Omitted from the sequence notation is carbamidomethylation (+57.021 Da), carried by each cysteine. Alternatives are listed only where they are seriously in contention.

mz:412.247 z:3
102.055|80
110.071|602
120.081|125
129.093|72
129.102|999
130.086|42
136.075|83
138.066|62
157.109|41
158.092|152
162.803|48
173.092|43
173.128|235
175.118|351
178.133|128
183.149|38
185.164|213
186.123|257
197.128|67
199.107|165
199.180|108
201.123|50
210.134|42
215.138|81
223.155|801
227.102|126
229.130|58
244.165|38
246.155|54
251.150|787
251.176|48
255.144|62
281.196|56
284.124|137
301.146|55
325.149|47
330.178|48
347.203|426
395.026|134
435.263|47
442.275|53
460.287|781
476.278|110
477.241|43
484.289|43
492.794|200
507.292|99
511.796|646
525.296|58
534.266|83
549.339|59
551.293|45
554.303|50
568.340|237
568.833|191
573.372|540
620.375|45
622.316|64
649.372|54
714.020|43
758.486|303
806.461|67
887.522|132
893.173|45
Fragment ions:
mz,ion
175.118,y1 +R
246.155,y2 +A
347.203,y3 +T
460.287,y4 +L
573.372,y5 +L
758.486,y7 +GK
887.522,y8 +E
492.794,y9++ +P
549.339,y10++ +L
251.150,b2 +HL
477.241,b4 +PE
534.266,b5 +G
157.109,y1-H2O
158.092,y1-NH3
229.130,y2-NH3
330.178,y3-NH3
442.275,y4-H2O
435.263,y8-H2O++
223.155,a2
173.092,TA internal
186.123,GK internal
197.128,LT-H2O internal
199.107,PE-CO internal
215.138,LT internal
227.102,PE internal
284.124,PEG internal
102.055,Imm-E
110.071,Imm-H
Suggested sequence: HLPEGKLLTAR
Match probability: 0.99
Modifications: none
Bond coverage: 10 of 10
Organism: Homo sapiens
Measured neutral mass: 1233.719 Da
Order not fixed by the main ion series: none

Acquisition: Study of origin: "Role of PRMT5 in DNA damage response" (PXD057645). Biological source: Homo sapiens. Recorded for this sample: treatment: untreated. Enzyme: trypsin. The mass spectrometer used was Orbitrap Exploris 240, with HCD as the fragmentation method.